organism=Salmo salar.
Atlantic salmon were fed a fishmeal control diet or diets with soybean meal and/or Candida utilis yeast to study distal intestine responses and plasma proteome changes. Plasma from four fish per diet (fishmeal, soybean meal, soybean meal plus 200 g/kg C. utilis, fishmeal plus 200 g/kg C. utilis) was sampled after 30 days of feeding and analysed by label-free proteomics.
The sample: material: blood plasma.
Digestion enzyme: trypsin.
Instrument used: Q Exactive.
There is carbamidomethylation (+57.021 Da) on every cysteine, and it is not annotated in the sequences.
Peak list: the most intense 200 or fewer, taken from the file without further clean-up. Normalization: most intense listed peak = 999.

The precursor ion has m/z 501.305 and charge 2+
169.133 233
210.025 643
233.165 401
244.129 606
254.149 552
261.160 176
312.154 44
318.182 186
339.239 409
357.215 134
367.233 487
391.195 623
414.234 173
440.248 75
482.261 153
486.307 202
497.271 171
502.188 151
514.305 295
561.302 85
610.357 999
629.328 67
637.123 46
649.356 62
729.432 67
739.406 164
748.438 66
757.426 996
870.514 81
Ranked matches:
1. KDPVGLFLL	99%
PTMs: none | Elemental formula: C49H80N10O12 | Calculated monoisotopic mass: 1000.5957 Da | Intensity explained: 57% | Bonds covered: 6 of 8 | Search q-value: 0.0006 | Neutral mass: 1000.595 Da | Order taken from the database: K1-D2, P3-V4
Peak assignments: 244.129 [b2], 440.248 [b4], 497.271 [b5], 610.357 [b6], 757.426 [b7], 870.514 [b8], 739.406 [b7-H2O], 729.432 [a7], 254.149 [internal-PVG], 312.154 [internal-DPV], 318.182 [internal-GLF], 367.233 [internal-PVGL], 514.305 [internal-PVGLF]